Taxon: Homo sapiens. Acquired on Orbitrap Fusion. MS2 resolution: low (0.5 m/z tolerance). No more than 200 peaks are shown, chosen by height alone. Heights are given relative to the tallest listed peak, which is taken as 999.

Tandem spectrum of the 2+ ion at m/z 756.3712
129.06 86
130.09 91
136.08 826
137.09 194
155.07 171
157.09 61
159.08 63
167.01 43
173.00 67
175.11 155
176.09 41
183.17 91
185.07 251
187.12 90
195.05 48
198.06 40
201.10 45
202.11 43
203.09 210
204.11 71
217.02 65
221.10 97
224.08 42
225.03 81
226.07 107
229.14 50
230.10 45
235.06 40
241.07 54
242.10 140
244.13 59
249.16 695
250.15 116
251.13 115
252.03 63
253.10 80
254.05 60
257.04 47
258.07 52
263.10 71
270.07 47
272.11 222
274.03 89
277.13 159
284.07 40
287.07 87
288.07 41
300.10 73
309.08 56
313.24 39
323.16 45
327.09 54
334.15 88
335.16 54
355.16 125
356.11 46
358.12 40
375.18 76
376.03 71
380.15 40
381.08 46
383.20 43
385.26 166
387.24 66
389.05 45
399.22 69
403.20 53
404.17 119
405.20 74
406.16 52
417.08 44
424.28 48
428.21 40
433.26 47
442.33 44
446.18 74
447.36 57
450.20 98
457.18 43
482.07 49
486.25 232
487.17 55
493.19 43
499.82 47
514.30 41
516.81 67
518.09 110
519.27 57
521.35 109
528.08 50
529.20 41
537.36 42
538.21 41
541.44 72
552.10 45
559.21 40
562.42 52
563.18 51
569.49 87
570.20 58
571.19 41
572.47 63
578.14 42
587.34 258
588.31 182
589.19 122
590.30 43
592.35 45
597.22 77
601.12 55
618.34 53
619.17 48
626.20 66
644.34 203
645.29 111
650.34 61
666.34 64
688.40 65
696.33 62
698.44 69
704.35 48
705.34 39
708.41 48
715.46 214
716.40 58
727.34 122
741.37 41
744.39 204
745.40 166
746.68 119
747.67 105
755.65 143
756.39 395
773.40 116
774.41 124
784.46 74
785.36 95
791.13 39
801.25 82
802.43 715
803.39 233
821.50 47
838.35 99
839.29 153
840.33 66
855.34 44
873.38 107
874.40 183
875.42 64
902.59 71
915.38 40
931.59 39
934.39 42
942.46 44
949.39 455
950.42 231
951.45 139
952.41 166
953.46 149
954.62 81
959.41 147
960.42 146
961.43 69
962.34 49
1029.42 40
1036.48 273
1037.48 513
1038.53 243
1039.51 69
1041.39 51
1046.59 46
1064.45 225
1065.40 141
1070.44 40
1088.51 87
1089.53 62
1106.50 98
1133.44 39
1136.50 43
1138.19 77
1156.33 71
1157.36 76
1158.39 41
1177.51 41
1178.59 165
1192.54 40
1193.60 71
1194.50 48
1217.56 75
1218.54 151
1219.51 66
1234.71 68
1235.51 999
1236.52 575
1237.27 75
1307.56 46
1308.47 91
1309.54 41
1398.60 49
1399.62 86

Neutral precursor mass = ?
1510.728 Da, calculated as (m/z − 1.00728) × 2.

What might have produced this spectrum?
LYGNDFSQTTISR(+10.01)
Match probability: 99%

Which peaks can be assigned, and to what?
185.07 (y1), 272.11 (y2), 385.26 (y3), 486.25 (y4), 587.34 (y5), 715.46 (y6), 802.43 (y7), 949.39 (y8), 1064.45 (y9), 1178.59 (y10), 1235.51 (y11), 1398.60 (y12), 277.13 (b2), 334.15 (b3), 785.36 (y7-NH3), 1217.56 (y11-H2O), 1218.54 (y11-NH3), 249.16 (a2), 136.08 (immonium Y), 487.17 (y4 isotope), 716.40 (y6 isotope), 803.39 (y7 isotope), 950.42 (y8 isotope), 1065.40 (y9 isotope), 1219.51 (y11-NH3 isotope), 1236.52 (y11 isotope)

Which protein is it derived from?
POU domain, class 2, transcription factor 1 (POU2F1, P14859), residues 316 to 328; number of other genes with the same peptide: 2.